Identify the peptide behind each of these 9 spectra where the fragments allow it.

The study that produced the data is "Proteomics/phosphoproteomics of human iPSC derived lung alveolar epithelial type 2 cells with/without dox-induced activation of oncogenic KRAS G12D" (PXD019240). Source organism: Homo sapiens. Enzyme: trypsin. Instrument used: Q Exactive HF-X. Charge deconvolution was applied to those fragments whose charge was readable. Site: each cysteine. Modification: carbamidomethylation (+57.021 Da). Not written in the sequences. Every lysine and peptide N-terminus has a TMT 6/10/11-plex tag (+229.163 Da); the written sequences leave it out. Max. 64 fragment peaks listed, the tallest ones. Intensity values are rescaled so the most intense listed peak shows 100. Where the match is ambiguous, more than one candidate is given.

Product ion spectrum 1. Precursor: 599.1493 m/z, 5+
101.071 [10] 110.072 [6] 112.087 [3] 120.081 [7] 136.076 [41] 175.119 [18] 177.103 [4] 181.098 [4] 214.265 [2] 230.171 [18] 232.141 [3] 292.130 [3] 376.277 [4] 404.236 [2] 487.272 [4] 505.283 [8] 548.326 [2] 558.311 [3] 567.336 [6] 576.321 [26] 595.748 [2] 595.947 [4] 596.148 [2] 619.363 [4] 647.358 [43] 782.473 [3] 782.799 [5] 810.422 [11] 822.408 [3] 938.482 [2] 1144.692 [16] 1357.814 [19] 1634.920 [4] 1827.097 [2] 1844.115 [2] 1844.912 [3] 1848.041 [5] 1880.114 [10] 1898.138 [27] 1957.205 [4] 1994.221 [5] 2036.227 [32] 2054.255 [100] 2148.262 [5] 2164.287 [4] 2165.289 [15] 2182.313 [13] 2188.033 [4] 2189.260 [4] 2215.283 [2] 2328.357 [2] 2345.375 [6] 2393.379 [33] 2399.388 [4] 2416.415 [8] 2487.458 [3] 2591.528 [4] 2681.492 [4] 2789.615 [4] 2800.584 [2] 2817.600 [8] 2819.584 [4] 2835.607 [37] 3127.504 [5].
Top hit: SSTAAYQPIKEGRPIKSVSER 0.99
PTMs: only the fixed ones; Formula: C123[13C]12H226N33[15N]3O39
Identified fragments: 175.12 is y1; 1144.69 is y8; 1357.81 is y10; 1844.12 is y12; 1957.21 is y13; 2054.26 is y14; 2182.31 is y15; 2345.38 is y16; 2416.42 is y17; 2487.46 is y18; 404.24 is b2; 505.28 is b3; 576.32 is b4; 647.36 is b5; 810.42 is b6; 938.48 is b7; 1634.92 is b11; 1848.04 is b13; 2817.60 is b20; 1827.10 is y12-17; 2036.23 is y14-18; 2164.29 is y15-18; 2165.29 is y15-17; 2328.36 is y16-17; 2399.39 is y17-17; 487.27 is b3-18; 558.31 is b4-18; 2800.58 is b20-17; 548.33 is a4; 619.36 is a5; 2789.62 is a20; 595.75 is parent-17(5+); 292.13 is YQ internal; 101.07 is imm(Q); 112.09 is imm(R-17); 136.08 is imm(Y); 230.17 is tag ion; 595.95 is parent-17(5+)+i; 596.15 is parent-17(5+)+2i

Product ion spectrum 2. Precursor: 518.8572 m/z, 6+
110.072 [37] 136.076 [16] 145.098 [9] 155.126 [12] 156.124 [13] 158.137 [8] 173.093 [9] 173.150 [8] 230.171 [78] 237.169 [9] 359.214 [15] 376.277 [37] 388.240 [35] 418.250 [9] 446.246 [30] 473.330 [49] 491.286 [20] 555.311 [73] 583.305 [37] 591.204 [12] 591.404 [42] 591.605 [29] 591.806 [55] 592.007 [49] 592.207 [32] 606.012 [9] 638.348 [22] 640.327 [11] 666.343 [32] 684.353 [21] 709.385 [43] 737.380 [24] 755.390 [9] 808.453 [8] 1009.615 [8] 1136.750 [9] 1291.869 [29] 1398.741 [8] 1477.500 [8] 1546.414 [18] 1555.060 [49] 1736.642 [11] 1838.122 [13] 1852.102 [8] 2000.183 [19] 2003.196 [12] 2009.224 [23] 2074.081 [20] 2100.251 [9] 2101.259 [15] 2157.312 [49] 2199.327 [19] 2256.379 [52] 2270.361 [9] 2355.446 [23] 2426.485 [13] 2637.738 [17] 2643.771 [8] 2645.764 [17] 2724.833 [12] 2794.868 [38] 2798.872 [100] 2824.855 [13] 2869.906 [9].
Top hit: none found

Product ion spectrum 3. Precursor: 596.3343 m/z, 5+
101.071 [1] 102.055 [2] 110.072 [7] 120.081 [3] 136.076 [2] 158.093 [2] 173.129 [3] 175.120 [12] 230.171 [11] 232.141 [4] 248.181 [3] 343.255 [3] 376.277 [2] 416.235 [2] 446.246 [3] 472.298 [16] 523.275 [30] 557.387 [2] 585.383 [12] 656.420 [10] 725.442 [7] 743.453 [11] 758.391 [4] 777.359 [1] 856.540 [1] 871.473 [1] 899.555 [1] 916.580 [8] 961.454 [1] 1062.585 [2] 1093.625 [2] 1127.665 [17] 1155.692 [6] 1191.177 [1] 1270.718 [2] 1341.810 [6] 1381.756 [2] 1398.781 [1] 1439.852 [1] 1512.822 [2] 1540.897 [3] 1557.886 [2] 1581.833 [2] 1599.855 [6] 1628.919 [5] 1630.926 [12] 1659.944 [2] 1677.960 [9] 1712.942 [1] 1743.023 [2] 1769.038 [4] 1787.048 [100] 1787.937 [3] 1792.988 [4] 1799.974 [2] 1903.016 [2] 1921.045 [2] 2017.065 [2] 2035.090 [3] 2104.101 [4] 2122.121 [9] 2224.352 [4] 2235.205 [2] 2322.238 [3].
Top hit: LEIASLSNQDHTSKKDPGGHR 0.99
PTMs: only the fixed ones; Formula: C119[13C]12H216N35[15N]3O40
Identified fragments: 175.12 is y1; 523.28 is y5; 1439.85 is y9; 1540.90 is y10; 1677.96 is y11; 1792.99 is y12; 1921.05 is y13; 2035.09 is y14; 2122.12 is y15; 2235.21 is y16; 2322.24 is y17; 343.26 is b1; 472.30 is b2; 585.38 is b3; 656.42 is b4; 743.45 is b5; 856.54 is b6; 158.09 is y1-17; 1659.94 is y11-18; 2017.07 is y14-18; 2104.10 is y15-18; 725.44 is b5-18; 557.39 is a3; 101.07 is imm(Q); 102.06 is imm(E); 110.07 is imm(H); 230.17 is tag ion

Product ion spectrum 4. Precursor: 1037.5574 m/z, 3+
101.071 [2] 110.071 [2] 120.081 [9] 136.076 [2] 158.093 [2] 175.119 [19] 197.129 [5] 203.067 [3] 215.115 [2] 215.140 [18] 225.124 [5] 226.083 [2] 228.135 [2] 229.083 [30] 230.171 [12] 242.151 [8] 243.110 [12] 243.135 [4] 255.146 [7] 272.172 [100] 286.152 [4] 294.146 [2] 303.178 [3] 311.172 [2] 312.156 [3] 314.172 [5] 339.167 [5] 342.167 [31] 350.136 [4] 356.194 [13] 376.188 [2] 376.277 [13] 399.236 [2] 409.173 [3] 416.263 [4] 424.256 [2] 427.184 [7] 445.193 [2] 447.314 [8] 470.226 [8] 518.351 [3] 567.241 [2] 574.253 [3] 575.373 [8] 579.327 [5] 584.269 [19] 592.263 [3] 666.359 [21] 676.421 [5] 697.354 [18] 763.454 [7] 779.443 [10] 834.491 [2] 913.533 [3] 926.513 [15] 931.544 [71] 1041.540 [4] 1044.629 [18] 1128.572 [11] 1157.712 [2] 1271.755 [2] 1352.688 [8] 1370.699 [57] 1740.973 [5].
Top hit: unidentified

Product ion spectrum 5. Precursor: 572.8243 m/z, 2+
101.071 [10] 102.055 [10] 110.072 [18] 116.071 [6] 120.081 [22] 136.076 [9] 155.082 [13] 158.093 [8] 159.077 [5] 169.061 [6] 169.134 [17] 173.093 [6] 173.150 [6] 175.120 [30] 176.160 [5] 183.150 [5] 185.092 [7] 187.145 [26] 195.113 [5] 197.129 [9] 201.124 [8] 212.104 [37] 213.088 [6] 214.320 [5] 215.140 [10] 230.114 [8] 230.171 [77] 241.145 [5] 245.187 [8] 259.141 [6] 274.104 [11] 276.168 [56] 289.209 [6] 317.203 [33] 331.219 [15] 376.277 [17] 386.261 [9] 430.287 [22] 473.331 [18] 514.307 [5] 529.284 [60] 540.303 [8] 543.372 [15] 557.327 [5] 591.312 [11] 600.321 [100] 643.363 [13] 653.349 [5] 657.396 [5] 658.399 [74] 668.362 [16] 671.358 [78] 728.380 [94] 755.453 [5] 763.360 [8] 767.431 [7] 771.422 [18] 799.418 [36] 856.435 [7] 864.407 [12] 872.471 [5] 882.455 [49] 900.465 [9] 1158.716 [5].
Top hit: SPDAAGATIL 0.90
PTMs: only the fixed ones; Formula: C47[13C]4H86N11[15N]O17
Identified fragments: 245.19 is y2; 317.20 is b1; 529.28 is b3; 600.32 is b4; 671.36 is b5; 728.38 is b6; 799.42 is b7; 900.47 is b8; 653.35 is b5-18; 882.46 is b8-18; 289.21 is a1; 386.26 is a2; 643.36 is a5; 771.42 is a7; 872.47 is a8; 212.10 is GAT-18 internal; 230.11 is GAT internal; 230.17 is tag ion

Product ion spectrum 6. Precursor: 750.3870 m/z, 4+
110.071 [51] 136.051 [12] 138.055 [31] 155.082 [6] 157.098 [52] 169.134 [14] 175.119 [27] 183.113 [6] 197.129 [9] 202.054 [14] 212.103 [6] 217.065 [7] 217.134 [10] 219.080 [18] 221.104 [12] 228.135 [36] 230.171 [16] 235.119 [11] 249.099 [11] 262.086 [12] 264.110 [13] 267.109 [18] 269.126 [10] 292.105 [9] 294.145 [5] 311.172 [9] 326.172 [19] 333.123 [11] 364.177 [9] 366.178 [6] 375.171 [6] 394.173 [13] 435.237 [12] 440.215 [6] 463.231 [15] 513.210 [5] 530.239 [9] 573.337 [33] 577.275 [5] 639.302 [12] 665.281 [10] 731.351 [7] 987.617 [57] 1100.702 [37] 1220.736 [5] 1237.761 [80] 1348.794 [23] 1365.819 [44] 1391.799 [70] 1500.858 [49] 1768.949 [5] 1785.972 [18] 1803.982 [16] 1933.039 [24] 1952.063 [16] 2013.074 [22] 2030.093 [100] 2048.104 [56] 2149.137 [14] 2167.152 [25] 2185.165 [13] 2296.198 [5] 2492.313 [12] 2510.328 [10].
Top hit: unknown

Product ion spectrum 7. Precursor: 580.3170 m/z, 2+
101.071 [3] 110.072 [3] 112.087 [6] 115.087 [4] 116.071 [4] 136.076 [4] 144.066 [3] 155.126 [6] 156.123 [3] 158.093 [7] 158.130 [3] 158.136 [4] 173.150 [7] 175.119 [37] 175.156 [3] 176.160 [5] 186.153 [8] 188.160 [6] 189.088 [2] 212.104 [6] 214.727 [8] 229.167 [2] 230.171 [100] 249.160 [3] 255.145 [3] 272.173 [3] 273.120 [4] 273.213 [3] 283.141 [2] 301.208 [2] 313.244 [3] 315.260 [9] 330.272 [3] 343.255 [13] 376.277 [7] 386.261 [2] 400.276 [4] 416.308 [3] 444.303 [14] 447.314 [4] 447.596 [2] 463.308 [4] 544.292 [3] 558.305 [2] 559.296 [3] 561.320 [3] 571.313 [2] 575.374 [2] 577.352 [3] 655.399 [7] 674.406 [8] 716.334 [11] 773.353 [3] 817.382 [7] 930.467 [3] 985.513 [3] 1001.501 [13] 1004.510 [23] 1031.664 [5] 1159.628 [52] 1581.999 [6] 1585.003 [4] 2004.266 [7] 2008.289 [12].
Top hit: LTPNAGSDR 0.50
Identified fragments: 175.12 is y1; 716.33 is y7; 817.38 is y8; 343.26 is b1; 444.30 is b2; 655.40 is b4; 985.51 is b8; 158.09 is y1-17; 273.12 is y2-17; 315.26 is a1; 416.31 is a2; 571.31 is parent-18(2+); 1159.63 is parent; 283.14 is PNA internal; 112.09 is imm(R-17); 230.17 is tag ion

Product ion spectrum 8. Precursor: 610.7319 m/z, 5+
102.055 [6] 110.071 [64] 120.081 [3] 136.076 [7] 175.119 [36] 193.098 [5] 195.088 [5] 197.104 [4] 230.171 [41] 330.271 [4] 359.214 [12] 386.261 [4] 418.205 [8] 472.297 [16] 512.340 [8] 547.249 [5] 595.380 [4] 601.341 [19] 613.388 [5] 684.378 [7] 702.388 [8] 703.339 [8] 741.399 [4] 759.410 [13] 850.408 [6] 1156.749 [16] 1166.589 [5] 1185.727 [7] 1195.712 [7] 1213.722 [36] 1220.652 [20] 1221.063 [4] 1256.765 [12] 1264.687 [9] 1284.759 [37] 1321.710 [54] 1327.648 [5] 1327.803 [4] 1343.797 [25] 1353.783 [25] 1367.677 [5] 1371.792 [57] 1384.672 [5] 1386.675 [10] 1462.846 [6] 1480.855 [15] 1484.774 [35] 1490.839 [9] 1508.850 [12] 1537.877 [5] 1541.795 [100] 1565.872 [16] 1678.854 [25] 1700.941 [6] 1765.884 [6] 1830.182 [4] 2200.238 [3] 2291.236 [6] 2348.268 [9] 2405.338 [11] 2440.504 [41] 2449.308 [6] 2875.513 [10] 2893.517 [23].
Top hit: ELETGPKASHGYGGKFGVEQDR 0.99
PTMs: only the fixed ones; Formula: C126[13C]12H216N33[15N]3O41
Identified fragments: 175.12 is y1; 418.21 is y3; 547.25 is y4; 703.34 is y6; 850.41 is y7; 1264.69 is y9; 1321.71 is y10; 1484.77 is y11; 1541.80 is y12; 1678.85 is y13; 1765.88 is y14; 2291.24 is y17; 2348.27 is y18; 2449.31 is y19; 359.21 is b1; 472.30 is b2; 601.34 is b3; 702.39 is b4; 759.41 is b5; 1213.72 is b7; 1284.76 is b8; 1371.79 is b9; 1508.85 is b10; 1565.87 is b11; 2200.24 is b15; 2875.51 is b21; 684.38 is b4-18; 741.40 is b5-18; 1195.71 is b7-18; 1353.78 is b9-18; 1490.84 is b10-18; 1185.73 is a7; 1256.77 is a8; 1343.80 is a9; 1480.86 is a10; 1537.88 is a11; 195.09 is HG internal; 512.34 is GPK internal; 613.39 is TGPK internal; 102.06 is imm(E); 110.07 is imm(H); 120.08 is imm(F); 136.08 is imm(Y); 230.17 is tag ion

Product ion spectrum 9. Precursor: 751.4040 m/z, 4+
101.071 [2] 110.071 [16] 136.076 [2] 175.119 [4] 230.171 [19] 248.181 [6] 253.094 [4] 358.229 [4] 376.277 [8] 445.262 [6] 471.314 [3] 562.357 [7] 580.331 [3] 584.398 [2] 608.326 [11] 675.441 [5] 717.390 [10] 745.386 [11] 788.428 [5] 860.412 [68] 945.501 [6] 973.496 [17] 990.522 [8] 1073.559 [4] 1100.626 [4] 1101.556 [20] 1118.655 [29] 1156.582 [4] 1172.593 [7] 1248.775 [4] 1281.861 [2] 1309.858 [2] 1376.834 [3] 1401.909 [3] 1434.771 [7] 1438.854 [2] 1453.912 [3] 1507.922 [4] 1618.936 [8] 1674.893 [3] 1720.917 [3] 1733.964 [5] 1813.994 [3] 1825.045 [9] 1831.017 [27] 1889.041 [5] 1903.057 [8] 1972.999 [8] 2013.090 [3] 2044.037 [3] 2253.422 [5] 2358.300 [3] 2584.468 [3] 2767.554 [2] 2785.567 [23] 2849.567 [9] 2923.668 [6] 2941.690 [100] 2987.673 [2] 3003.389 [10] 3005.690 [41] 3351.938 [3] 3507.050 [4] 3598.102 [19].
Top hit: SQYHDLQAPDNQQTKDIWK 0.99
PTMs: only the fixed ones; Formula: C125[13C]12H211N32[15N]3O40
Identified fragments: 376.28 is y1; 562.36 is y2; 675.44 is y3; 1248.78 is y6; 1376.83 is y7; 1618.94 is y9; 1733.96 is y10; 1831.02 is y11; 445.26 is b2; 608.33 is b3; 745.39 is b4; 860.41 is b5; 973.50 is b6; 1101.56 is b7; 1172.59 is b8; 1813.99 is y11-17; 2013.09 is y13-17; 580.33 is a3; 717.39 is a4; 945.50 is a6; 1073.56 is a7; 101.07 is imm(Q); 110.07 is imm(H); 136.08 is imm(Y); 230.17 is tag ion